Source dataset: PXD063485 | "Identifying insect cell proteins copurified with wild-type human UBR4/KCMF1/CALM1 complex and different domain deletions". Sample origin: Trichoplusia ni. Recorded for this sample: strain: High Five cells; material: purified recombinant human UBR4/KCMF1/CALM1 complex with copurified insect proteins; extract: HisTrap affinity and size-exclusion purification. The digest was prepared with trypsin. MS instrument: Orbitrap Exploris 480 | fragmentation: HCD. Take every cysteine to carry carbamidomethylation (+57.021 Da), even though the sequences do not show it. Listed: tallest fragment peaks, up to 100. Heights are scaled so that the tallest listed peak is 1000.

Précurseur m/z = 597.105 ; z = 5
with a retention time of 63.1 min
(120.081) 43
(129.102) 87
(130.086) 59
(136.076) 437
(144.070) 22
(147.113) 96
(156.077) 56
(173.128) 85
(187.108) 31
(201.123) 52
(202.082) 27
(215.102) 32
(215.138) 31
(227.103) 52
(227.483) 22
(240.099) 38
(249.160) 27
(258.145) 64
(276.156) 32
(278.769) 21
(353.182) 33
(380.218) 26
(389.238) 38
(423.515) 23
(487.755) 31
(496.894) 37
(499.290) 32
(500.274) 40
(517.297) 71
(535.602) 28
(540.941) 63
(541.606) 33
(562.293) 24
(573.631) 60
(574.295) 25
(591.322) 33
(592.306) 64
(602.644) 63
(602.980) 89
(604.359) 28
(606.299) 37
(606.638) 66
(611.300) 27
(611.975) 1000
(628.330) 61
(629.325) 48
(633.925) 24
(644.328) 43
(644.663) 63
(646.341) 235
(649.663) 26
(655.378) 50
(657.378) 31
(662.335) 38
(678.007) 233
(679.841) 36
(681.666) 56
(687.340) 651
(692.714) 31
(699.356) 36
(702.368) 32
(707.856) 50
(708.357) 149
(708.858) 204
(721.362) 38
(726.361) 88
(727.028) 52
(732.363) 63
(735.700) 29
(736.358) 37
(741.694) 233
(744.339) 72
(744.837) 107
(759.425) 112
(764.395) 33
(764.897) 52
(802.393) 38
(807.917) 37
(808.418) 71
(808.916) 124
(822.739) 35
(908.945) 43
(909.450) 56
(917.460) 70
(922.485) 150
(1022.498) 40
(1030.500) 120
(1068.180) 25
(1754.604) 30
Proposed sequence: DVIEERHRHRYEVNPEYIEQLEK
Reliability: very strong
PTMs: none | Calculated monoisotopic mass: 2980.4791 Da | Explained intensity: 58% | Bonds covered: 12 of 22 | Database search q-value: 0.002 | Taxon: Trichoplusia ni | Precursor neutral mass: 2980.489 Da | Order taken from the database: D1-V2, I3-R8, H9-E12, V13-N14
Annotated peaks: 147.113 (y1), 276.156 (y2), 389.238 (y3), 517.297 (y4), 646.341 (y5), 759.425 (y6), 380.218 (y6^2), 922.485 (y7), 649.663 (y15^3), 215.102 (b2), 540.941 (b12^3), 917.460 (b14^2), 611.975 (b14^3), 644.328 (b15^3), 1030.500 (b16^2), 687.340 (b16^3), 741.694 (b17^3), 129.102 (y1-H2O), 130.086 (y1-NH3), 258.145 (y2-H2O), 499.290 (y4-H2O), 500.274 (y4-NH3), 628.330 (y5-H2O), 629.325 (y5-NH3), 802.393 (b12-NH3^2), 908.945 (b14-NH3^2), 187.108 (a2), 227.103 (int PE), 136.076 (imm(Y)), 644.663 (b15^3 isotope), 909.450 (b14-NH3^2 isotope)